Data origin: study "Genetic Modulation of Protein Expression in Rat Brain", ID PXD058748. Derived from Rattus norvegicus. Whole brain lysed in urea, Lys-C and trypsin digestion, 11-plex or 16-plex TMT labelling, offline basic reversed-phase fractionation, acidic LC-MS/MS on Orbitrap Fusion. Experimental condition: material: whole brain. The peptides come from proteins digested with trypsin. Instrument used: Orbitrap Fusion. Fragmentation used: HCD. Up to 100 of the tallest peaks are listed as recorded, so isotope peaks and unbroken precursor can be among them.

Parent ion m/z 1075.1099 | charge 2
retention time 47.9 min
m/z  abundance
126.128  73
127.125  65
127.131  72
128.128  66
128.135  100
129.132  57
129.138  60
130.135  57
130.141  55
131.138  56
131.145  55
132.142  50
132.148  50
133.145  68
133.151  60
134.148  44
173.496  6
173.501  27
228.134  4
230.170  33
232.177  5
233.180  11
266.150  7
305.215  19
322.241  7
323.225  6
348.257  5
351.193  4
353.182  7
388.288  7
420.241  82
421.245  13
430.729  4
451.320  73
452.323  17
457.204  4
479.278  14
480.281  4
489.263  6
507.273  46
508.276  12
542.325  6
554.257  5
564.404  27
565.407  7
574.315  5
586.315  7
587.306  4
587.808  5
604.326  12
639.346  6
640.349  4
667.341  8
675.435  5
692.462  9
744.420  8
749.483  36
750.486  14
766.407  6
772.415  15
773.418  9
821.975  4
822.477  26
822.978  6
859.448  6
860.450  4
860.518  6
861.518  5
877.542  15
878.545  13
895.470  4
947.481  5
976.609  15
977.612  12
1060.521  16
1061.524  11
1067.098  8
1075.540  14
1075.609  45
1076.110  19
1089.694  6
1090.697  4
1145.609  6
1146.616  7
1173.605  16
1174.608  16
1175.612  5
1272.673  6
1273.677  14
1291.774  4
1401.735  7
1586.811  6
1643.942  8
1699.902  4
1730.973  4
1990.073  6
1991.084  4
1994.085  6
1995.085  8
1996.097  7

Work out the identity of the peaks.
451.320 (y1), 564.404 (y2), 692.462 (y3), 749.483 (y4), 877.542 (y5), 976.609 (y6), 1089.694 (y7), 821.975 (y13^2+), 420.241 (b1), 507.273 (b2), 604.326 (b3), 772.415 (b5), 859.448 (b6), 1060.521 (b8), 1173.605 (b9), 1272.673 (b10), 675.435 (y3-NH3), 860.518 (y5-NH3), 489.263 (b2-H2O), 586.315 (b3-H2O), 479.278 (a2), 744.420 (a5), 1145.609 (a9), 228.134 (int NI), 266.150 (int PPA), 353.182 (int SPPA), 457.204 (int PASSN), 554.257 (int PPASSN), 305.215 (intact tag), 126.128 (reporter ion), 127.125 (reporter ion), 127.131 (reporter ion), 128.128 (reporter ion), 128.135 (reporter ion), 129.132 (reporter ion), 129.138 (reporter ion), 130.135 (reporter ion), 130.141 (reporter ion), 131.138 (reporter ion), 131.145 (reporter ion), 132.142 (reporter ion), 132.148 (reporter ion), 133.145 (reporter ion), 133.151 (reporter ion), 134.148 (reporter ion), 421.245 (b1 M+1), 452.323 (y1 M+1), 480.281 (a2 M+1), 508.276 (b2 M+1), 565.407 (y2 M+1), 750.486 (y4 M+1), 773.418 (b5 M+1), 860.450 (b6 M+1), 861.518 (y5-NH3 M+1), 878.545 (y5 M+1), 977.612 (y6 M+1), 1061.524 (b8 M+1), 1090.697 (y7 M+1), 1146.616 (a9 M+1), 1174.608 (b9 M+1), 1175.612 (b9 M+2)

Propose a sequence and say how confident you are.
#1 [TMTpro]-DSPPASSNIVQGQIK[TMTpro] | confident, 99%

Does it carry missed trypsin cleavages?
The peptide contains none.